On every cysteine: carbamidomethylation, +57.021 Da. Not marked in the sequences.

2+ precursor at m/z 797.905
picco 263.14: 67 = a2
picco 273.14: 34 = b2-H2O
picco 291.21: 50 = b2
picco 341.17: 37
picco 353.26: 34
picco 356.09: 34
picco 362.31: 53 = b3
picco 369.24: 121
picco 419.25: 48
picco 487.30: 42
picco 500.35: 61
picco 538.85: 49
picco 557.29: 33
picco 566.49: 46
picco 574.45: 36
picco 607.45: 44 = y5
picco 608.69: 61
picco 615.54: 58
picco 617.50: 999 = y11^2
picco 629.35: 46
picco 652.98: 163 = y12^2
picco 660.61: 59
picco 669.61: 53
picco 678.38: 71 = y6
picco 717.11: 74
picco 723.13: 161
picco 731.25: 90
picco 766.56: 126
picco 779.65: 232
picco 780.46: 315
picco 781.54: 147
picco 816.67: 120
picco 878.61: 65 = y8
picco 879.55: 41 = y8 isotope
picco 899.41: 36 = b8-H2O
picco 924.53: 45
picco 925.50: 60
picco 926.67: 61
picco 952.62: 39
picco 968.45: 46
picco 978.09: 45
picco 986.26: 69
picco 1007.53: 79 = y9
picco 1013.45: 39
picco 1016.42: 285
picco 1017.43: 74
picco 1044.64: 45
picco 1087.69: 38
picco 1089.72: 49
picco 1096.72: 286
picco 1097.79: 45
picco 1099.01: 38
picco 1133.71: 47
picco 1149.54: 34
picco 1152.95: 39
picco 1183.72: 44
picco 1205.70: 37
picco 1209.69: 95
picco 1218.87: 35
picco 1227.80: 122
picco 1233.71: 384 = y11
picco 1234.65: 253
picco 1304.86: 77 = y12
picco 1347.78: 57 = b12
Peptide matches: {"[Acetyl]-TFAPEEISAM[Oxidation]VLTK": "85%"}
Modified residues: acetylation on the N-terminus and oxidation on M10
Matched intensity: 35%
Bond coverage: 7 of 13
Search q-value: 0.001
Protein's organism: Homo sapiens

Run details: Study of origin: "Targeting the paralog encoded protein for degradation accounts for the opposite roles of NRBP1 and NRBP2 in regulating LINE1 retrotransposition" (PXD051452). Organism of origin: Homo sapiens. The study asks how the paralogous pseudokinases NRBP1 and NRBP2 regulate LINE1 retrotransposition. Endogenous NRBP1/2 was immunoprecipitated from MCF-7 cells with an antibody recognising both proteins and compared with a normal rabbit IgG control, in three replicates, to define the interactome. Recorded for this sample: strain: MCF-7; material: cells; extract: immunoprecipitate, in-gel trypsin digest. Enzyme used for proteolysis: trypsin. MS2 resolution: low (0.5 m/z tolerance).